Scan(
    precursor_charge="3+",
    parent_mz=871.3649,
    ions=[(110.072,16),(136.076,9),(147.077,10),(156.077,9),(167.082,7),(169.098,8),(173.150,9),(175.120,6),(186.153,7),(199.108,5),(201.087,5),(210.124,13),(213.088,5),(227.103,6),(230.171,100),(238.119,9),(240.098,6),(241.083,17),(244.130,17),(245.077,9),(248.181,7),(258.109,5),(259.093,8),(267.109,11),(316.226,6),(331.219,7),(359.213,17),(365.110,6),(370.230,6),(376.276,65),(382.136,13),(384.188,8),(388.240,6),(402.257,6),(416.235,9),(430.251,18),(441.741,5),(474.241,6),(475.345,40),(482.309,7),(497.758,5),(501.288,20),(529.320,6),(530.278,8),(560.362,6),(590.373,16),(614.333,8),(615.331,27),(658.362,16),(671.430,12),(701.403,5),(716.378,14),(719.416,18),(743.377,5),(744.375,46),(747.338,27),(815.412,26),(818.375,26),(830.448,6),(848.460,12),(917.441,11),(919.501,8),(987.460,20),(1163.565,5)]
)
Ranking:
* [+229.1629]-EAANEAGDS[+79.9663]S[+79.9663]QDEAEEDVK[+229.1629] - 0.99
Modifications: a TMT 6/10/11-plex tag on the N-terminus, phosphorylation on S9, phosphorylation on S10 and a TMT 6/10/11-plex tag on K19 | Precursor error: +4.3 ppm | Share of listed intensity explained: 60% | Bonds covered: 14 of 18 | Protein's organism: Mus musculus
Marked peaks:
- intact tag, 230.171
- y1, 376.276
- b5, 744.375
- y2, 475.345
- b4, 615.331
- b6, 815.412
- b3, 501.288
- b8, 987.460
- b2, 430.251
- y4, 719.416
- b1, 359.213
- int. EE-H2O, 241.083
- y3, 590.373
- a5, 716.378
- y5, 848.460
- int. DE, 245.077
- y6, 919.501
- int. EE, 259.093
- a1, 331.219
- a2, 402.257
- y5-H2O, 830.448
- int. EAG-H2O, 240.098
- y8, 1163.565
- y4-H2O, 701.403
- int. EAG, 258.109
- int. EA, 201.087

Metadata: Material from Mus musculus was analysed. Experimental condition: strain: C57BL/6J; material: pancreatic islets.